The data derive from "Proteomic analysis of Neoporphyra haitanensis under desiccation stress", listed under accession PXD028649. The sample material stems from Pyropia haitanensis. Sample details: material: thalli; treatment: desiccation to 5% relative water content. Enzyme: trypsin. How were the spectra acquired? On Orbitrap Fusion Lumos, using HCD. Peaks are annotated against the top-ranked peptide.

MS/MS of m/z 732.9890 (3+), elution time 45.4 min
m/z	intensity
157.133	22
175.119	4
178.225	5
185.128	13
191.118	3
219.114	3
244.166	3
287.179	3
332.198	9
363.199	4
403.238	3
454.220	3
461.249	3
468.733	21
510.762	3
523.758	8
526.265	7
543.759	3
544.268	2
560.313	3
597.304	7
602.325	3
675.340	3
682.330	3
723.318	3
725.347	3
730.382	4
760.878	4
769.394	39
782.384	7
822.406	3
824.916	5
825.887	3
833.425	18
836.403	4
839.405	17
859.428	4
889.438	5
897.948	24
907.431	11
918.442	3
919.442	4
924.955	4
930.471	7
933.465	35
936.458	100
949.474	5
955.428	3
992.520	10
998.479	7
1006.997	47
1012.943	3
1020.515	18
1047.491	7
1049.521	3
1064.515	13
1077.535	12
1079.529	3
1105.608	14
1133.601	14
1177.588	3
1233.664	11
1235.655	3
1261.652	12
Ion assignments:
| m/z | ion |
|---|---|
| 175.119 | y1 |
| 461.249 | y5 |
| 560.313 | y6 |
| 675.340 | y7 |
| 822.406 | y8 |
| 955.428 | y19^2 |
| 1012.943 | y20^2 |
| 1077.535 | y11 |
Sequence: ATDTSAM[+15.9949]DFAAPASFDVAASGR, carrying a sodium ion in place of a proton (+21.982 Da) at an undetermined site
Certainty: 0.40
Precursor neutral mass: 2195.945 Da